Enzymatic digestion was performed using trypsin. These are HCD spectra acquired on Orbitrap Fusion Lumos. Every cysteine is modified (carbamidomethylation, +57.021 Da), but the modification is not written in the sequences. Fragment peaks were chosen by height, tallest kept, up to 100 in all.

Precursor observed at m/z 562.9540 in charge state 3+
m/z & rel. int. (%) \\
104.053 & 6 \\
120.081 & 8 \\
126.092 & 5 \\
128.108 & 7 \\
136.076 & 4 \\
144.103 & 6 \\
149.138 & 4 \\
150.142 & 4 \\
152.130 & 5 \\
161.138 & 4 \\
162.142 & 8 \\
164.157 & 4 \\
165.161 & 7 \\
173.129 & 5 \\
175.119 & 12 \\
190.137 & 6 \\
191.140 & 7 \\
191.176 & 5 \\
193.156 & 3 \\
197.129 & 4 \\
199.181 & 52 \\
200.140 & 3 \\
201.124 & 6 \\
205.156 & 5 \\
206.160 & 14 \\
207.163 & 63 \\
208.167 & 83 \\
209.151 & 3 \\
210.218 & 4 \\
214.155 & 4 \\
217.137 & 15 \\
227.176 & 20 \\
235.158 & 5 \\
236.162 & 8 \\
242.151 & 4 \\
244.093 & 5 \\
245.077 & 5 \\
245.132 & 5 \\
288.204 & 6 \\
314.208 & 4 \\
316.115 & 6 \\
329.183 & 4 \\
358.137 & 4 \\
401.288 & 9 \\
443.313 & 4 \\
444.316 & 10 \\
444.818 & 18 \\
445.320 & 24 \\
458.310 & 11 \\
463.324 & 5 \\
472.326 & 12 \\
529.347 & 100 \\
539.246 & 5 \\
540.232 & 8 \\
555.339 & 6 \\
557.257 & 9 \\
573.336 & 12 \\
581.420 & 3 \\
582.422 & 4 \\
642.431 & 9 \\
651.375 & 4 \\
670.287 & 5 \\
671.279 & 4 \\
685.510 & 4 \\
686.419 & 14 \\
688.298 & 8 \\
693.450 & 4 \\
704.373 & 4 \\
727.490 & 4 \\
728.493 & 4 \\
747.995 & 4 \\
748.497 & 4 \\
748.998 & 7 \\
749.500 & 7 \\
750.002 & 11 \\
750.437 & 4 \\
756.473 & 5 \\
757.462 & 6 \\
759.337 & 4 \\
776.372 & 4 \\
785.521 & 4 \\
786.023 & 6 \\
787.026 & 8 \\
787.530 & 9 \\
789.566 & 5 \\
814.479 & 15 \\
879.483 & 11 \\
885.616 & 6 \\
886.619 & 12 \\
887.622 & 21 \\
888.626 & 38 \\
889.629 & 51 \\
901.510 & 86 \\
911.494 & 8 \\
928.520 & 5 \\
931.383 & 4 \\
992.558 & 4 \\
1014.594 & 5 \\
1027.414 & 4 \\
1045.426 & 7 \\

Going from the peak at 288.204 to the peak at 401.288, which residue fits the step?
Gap: 113.084 | Match: leucine or isoleucine (L/I) | Residue mass: 113.084

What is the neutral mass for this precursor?
1685.840 Da, where the mass equals 3 times (m/z − 1.00728).

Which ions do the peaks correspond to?
y1+ +R 175.119, y2+ +L 288.204, y3+ +L 401.288, y4+ +A 472.326, y5+ +G 529.347, y6+ +I 642.431, y7+ +N 756.473, y9+ +GD 928.520, b2+ +QL 242.151, b5+ +DEA 557.257, b6+ +M 688.298, b7+ +A 759.337, b9+ +GD 931.383, b10+ +N 1045.426, y9-NH3+ 911.494, b5-H2O+ 539.246, b5-NH3+ 540.232, b6-H2O+ 670.287, b6-NH3+ 671.279, b10-H2O+ 1027.414, a2+ 214.155, a3+ 329.183, internal AGD 244.093, internal DEA 316.115, internal AGDN 358.137, imm. M 104.053

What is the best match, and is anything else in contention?
1) QLDEAMAGDNIGALLR | secure

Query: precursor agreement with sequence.
The m/z should be 562.9542 in theory, so the error is -0.3 ppm.

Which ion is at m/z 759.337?
Assignment for m/z 759.337: b7+, i.e. the first 7 residues (QLDEAMA), charge 1+.

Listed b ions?
b2, b5, b6, b7, b9 and b10.

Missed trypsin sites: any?
Missed sites: 0.